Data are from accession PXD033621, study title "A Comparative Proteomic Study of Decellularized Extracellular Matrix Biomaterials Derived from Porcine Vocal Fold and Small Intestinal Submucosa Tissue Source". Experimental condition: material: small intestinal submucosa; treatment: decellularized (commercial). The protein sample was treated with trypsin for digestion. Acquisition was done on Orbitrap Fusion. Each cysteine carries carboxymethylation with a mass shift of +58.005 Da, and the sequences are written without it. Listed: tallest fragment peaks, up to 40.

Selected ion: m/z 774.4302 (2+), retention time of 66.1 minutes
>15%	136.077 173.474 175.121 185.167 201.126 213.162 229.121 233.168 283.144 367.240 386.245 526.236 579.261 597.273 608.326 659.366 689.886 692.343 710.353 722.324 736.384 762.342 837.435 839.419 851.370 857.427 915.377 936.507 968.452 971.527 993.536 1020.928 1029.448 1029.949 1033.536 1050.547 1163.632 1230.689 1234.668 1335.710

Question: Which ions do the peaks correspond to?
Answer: 175.12 y1, 608.33 y5, 736.38 y6, 837.44 y7, 936.51 y8, 1050.55 y9, 1163.63 y10, 1234.67 y11, 1335.71 y12, 213.16 b2, 1033.54 y9-NH3, 659.37 y12-H2O^2+, 367.24 b4-H2O, 185.17 a2, 201.13 int. VT, 136.08 Y immonium

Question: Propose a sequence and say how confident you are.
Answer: VITALNVTQAQYAR
P(correct): 0.99
Close rivals: none found

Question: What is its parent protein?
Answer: Unconventional myosin-Ia (MYO1A, A0A8D0UCE5), residues 329 to 342 (other genes whose proteins hold it: 2).

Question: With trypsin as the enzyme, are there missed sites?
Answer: Zero missed sites.

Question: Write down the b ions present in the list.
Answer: b2.

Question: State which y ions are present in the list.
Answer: y1, y5, y6, y7, y8, y9, y10, y11 and y12.